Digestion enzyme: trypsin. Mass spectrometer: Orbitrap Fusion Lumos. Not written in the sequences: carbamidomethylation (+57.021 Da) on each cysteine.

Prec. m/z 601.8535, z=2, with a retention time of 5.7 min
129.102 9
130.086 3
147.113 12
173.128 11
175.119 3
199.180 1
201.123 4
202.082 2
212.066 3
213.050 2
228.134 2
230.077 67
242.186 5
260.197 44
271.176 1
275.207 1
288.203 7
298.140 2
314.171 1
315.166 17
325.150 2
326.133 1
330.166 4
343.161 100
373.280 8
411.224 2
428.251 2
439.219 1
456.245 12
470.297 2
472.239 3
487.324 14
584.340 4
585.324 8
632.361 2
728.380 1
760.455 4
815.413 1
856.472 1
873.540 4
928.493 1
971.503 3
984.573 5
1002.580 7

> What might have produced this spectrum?
SIEIKDELKK
P(correct): 99%

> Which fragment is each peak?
{"y1-H2O": 129.10, "y1-NH3": 130.09, "y1": 147.11, "a2": 173.13, "b2": 201.12, "y2": 275.21, "b3": 330.17, "y5": 632.36, "y6": 760.46, "b7": 815.41, "y7": 873.54, "b8": 928.49, "y8-H2O": 984.57, "y8": 1002.58}